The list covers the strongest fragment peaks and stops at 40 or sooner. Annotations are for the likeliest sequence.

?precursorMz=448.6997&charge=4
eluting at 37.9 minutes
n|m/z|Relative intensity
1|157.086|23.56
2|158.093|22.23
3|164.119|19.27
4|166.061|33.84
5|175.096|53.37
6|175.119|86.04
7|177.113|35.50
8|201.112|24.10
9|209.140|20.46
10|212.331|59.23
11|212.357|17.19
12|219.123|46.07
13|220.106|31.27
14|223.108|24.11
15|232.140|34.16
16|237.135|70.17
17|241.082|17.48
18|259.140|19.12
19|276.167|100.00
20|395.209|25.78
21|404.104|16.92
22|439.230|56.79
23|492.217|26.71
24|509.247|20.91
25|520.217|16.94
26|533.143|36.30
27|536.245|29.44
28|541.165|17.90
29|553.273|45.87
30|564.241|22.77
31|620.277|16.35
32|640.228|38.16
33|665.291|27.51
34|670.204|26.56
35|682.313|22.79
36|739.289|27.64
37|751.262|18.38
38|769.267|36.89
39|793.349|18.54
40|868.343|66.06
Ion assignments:
158.09 y1-NH3
175.12 y1
259.14 y2-NH3
276.17 y2
404.10 internal-SYE(al)
439.23 y3
533.14 internal-SYE(al)E
536.25 y4-NH3
541.17 internal-HSYE(al)
553.27 y4
665.29 y5-NH3
682.31 y5
793.35 y6-H2O
868.34 b7
Rank 1: VVHSYEELEENYTR with an aluminium ion in place of three protons (+23.958 Da) (unlocalised) - fairly high, 90%
From protein: Pyruvate carboxylase, mitochondrial (PC, P11498)
Protein positions: 206-219
Protein's organism: Homo sapiens
Measured neutral mass: 1790.770 Da

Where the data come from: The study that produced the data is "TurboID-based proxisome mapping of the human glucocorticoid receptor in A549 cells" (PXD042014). Species sampled: Homo sapiens. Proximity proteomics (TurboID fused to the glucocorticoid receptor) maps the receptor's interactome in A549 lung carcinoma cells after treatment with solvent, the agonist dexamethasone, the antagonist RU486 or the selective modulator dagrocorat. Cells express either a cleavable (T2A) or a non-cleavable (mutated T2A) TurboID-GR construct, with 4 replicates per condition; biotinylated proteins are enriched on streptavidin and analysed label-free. Sample conditions: strain: A549; material: cells; extract: streptavidin pull-down of biotinylated proteins. Cleavage enzyme: trypsin. The fragmentation method was HCD, and the measurements were made on Q Exactive HF.